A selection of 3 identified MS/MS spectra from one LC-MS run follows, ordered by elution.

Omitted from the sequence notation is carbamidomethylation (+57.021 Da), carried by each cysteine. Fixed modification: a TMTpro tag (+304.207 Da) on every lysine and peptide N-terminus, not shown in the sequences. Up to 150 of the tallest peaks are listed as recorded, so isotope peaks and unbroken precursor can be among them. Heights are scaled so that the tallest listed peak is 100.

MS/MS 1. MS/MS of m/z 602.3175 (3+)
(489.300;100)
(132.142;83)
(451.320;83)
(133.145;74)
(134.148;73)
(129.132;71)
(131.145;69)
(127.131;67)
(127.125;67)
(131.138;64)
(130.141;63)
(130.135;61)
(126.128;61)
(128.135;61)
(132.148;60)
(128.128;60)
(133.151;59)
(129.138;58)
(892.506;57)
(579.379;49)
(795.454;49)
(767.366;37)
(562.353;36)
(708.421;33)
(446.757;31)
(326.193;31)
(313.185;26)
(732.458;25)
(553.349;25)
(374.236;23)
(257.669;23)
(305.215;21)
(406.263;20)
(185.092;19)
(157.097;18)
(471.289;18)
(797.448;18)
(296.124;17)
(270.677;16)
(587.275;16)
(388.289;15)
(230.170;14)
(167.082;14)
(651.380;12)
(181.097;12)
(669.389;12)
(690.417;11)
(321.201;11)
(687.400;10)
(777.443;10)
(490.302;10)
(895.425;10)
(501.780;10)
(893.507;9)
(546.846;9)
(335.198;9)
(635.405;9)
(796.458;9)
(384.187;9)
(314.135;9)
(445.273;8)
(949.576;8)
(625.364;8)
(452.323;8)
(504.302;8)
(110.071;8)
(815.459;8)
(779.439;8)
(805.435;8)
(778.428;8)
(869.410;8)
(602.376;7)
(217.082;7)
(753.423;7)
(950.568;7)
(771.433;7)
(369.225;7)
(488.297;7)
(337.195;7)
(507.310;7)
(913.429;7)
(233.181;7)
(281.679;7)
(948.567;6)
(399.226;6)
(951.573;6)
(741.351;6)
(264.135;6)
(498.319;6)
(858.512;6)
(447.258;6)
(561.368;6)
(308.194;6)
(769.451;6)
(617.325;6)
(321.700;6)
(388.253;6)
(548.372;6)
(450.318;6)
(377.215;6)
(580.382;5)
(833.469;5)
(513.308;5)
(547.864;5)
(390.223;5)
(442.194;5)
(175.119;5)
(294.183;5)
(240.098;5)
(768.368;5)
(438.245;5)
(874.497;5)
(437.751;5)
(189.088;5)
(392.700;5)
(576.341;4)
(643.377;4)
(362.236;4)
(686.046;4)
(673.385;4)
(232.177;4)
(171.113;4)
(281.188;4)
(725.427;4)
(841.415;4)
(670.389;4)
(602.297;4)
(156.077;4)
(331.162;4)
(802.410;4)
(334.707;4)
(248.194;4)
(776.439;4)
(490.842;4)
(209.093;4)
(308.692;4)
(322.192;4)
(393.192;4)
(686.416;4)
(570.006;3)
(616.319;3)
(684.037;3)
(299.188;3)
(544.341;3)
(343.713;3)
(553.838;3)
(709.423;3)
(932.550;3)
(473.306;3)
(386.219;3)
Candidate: TT[Phospho]PTQPSEQK
Probability: 95%
Modifications: phosphorylation on T2 | Formula: C62[13C]14H128N15[15N]4O28P | Intensity explained: 72% | From protein: SR-related and CTD-associated factor 4 (SCAF4, O95104) | Measured neutral mass: 1803.931 Da
Peak identities: 451.320 y1 | 579.379 y2 | 708.421 y3 | 795.454 y4 | 892.506 y5 | 446.757 y5++ | 406.263 b1 | 587.275 b2 | 913.429 b5 | 561.368 y2-H2O | 562.353 y2-NH3 | 281.679 y2-NH3++ | 690.417 y3-H2O | 777.443 y4-H2O | 778.428 y4-NH3 | 874.497 y5-H2O | 437.751 y5-H2O++ | 438.245 y5-NH3++ | 501.780 y6-H2O++ | 489.300 b2-H3PO4 | 687.400 b4-H3PO4 | 767.366 b4-H2O | 815.459 b5-H3PO4 | 895.425 b5-H2O | 157.097 int PS-CO | 167.082 int PS-H2O | 185.092 int PS | 189.088 int SE-CO | 217.082 int SE | 296.124 int PSE-H2O | 314.135 int PSE | 442.194 int QPSE | 305.215 intact tag | 126.128 reporter ion | 127.125 reporter ion | 127.131 reporter ion | 128.128 reporter ion | 128.135 reporter ion | 129.132 reporter ion | 129.138 reporter ion | 130.135 reporter ion | 130.141 reporter ion | 131.138 reporter ion | 131.145 reporter ion | 132.142 reporter ion | 132.148 reporter ion | 133.145 reporter ion | 133.151 reporter ion | 134.148 reporter ion | 447.258 y5++ isotope | 452.323 y1 isotope | 490.302 b2-H3PO4 isotope | 580.382 y2 isotope | 709.423 y3 isotope | 768.368 b4-H2O isotope | 796.458 y4 isotope | 893.507 y5 isotope

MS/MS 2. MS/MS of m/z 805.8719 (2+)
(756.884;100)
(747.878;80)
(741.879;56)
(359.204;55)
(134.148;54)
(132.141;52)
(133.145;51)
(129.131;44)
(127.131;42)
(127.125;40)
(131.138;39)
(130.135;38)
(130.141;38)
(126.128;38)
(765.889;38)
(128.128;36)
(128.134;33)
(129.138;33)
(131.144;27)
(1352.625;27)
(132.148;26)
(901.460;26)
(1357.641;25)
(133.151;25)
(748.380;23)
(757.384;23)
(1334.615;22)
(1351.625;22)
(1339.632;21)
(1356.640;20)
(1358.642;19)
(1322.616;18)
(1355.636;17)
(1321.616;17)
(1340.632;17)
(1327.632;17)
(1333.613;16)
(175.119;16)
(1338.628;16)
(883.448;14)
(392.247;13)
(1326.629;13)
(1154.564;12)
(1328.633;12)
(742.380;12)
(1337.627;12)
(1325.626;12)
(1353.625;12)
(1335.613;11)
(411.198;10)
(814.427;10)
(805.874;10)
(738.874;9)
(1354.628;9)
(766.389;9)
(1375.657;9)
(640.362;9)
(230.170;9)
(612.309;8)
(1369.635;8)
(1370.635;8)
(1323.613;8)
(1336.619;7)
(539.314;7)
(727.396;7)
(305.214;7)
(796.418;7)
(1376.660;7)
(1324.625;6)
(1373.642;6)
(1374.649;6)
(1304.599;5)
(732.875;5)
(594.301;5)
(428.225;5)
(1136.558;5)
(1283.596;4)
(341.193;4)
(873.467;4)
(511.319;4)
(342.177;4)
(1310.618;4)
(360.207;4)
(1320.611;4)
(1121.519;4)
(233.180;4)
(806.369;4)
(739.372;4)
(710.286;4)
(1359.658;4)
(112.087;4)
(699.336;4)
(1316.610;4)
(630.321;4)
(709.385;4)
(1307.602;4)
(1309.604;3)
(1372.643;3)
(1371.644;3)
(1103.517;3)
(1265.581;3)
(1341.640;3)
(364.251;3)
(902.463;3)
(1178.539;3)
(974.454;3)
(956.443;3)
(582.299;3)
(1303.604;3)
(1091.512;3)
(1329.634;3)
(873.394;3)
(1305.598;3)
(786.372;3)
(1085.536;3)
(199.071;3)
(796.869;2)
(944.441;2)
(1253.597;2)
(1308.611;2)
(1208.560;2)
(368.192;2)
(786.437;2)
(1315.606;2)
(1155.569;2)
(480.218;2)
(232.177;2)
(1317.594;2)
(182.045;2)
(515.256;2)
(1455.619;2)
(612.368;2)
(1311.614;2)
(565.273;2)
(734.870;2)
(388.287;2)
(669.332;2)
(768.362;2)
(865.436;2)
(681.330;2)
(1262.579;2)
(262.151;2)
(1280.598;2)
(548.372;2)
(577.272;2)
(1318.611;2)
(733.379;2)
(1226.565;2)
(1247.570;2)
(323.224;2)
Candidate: SFTSSSPSS[Phospho]PSR
Probability: 99%
Modifications: phosphorylation on S9 | Formula: C58[13C]7H105N16[15N]2O27P | Intensity explained: 55% | From protein: Sorbin and SH3 domain-containing protein 2 (SORBS2, O94875) | Measured neutral mass: 1609.729 Da
Peak identities: 175.119 y1 | 262.151 y2 | 359.204 y3 | 710.286 y6 | 392.247 b1 | 539.314 b2 | 640.362 b3 | 727.396 b4 | 814.427 b5 | 901.460 b6 | 1085.536 b8 | 341.193 y3-H2O | 342.177 y3-NH3 | 428.225 y4-H3PO4 | 515.256 y5-H3PO4 | 612.309 y6-H3PO4 | 699.336 y7-H3PO4 | 786.372 y8-H3PO4 | 974.454 y10-H3PO4 | 1121.519 y11-H3PO4 | 709.385 b4-H2O | 796.418 b5-H2O | 883.448 b6-H2O | 1154.564 b9-H3PO4 | 364.251 a1 | 511.319 a2 | 612.368 a3 | 786.437 a5 | 873.467 a6 | 756.884 precursor-H3PO4++ | 796.869 precursor-H2O++ | 805.874 precursor++ | 112.087 R-NH3 immonium | 305.214 intact tag | 126.128 reporter ion | 127.125 reporter ion | 127.131 reporter ion | 128.128 reporter ion | 128.134 reporter ion | 129.131 reporter ion | 129.138 reporter ion | 130.135 reporter ion | 130.141 reporter ion | 131.138 reporter ion | 131.144 reporter ion | 132.141 reporter ion | 132.148 reporter ion | 133.145 reporter ion | 133.151 reporter ion | 134.148 reporter ion | 360.207 y3 isotope | 757.384 precursor-H3PO4++ isotope | 806.369 precursor++ isotope | 902.463 b6 isotope | 1155.569 b9-H3PO4 isotope

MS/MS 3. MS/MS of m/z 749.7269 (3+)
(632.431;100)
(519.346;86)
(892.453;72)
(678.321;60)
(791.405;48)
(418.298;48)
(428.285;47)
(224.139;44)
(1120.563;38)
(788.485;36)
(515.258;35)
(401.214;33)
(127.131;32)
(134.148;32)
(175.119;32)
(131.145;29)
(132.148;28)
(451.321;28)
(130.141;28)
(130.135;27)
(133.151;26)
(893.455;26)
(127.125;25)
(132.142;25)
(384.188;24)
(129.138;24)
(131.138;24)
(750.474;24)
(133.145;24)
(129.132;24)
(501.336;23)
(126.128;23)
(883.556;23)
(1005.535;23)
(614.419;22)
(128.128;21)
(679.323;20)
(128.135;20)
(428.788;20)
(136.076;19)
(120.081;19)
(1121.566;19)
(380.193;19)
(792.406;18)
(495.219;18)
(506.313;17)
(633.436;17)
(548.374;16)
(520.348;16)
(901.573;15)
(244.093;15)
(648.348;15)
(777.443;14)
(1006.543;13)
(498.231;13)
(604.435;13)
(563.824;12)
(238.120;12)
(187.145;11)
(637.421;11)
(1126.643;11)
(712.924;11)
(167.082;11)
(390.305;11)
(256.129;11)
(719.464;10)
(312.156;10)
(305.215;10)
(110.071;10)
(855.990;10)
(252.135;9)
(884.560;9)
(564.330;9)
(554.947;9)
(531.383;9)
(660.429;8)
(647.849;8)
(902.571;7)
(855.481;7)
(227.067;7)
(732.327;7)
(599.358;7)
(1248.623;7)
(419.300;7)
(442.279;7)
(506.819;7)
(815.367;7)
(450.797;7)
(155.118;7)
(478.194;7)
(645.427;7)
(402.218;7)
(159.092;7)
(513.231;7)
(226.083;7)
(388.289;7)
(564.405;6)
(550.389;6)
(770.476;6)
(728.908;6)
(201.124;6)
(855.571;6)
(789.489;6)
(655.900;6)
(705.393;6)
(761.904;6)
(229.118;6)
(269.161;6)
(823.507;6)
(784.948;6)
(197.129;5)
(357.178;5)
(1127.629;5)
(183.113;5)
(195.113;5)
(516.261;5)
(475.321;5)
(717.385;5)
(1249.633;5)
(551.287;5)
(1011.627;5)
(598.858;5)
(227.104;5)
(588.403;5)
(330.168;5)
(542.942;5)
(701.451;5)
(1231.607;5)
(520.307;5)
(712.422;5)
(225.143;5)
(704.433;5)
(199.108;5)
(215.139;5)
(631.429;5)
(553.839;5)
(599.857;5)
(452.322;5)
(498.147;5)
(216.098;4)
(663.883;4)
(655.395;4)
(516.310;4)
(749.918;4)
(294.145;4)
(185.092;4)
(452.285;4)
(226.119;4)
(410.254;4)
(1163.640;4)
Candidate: ITISS[Phospho]LQDLTLYNPER
Probability: 90%
Runners-up: ITIS[Phospho]SLQDLTLYNPER, 5%
The fragments leave the site open.
Modifications: phosphorylation on S5 | Formula: C90[13C]7H161N22[15N]2O34P | Intensity explained: 66% | From protein: Insulin-like growth factor 2 mRNA-binding protein 1 (IGF2BP1, Q9NZI8) | Measured neutral mass: 2246.159 Da
Peak identities (best match): 175.119 y1 | 401.214 y3 | 515.258 y4 | 678.321 y5 | 791.405 y6 | 892.453 y7 | 1005.535 y8 | 1120.563 y9 | 1248.623 y10 | 418.298 b1 | 519.346 b2 | 632.431 b3 | 719.464 b4 | 384.188 y3-NH3 | 498.231 y4-NH3 | 1231.607 y10-NH3 | 501.336 b2-H2O | 614.419 b3-H2O | 701.451 b4-H2O | 788.485 b5-H3PO4 | 901.573 b6-H3PO4 | 390.305 a1 | 604.435 a3 | 183.113 int IS-H2O | 187.145 int TI-CO | 197.129 int TI-H2O | 199.108 int PE-CO | 201.124 int IS | 215.139 int TI | 216.098 int QD-CO | 227.104 int PE | 229.118 int DL | 244.093 int QD | 312.156 int DLT-H2O | 330.168 int DLT | 357.178 int LQD | 136.076 Y immonium | 305.215 intact tag | 126.128 reporter ion | 127.125 reporter ion | 127.131 reporter ion | 128.128 reporter ion | 128.135 reporter ion | 129.132 reporter ion | 129.138 reporter ion | 130.135 reporter ion | 130.141 reporter ion | 131.138 reporter ion | 131.145 reporter ion | 132.142 reporter ion | 132.148 reporter ion | 133.145 reporter ion | 133.151 reporter ion | 134.148 reporter ion | 402.218 y3 isotope | 419.300 b1 isotope | 516.261 y4 isotope | 520.348 b2 isotope | 633.436 b3 isotope | 679.323 y5 isotope | 789.489 b5-H3PO4 isotope | 792.406 y6 isotope | 893.455 y7 isotope | 902.571 b6-H3PO4 isotope | 1006.543 y8 isotope | 1121.566 y9 isotope | 1249.633 y10 isotope

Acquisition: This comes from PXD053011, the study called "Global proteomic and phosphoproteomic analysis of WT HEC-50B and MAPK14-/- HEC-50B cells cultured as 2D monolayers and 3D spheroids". The analysed material came from Homo sapiens. Recorded for this sample: strain: HEC-50B; material: cells; time: 12 days culture; extract: phosphopeptides (Fe-NTA enrichment); mixed conditions: wild type and MAPK14 knockout, 2D monolayer and 3D spheroid; fraction: 3. Proteolysis was carried out with trypsin. Precursors were fragmented using HCD; instrument: Orbitrap Exploris 480.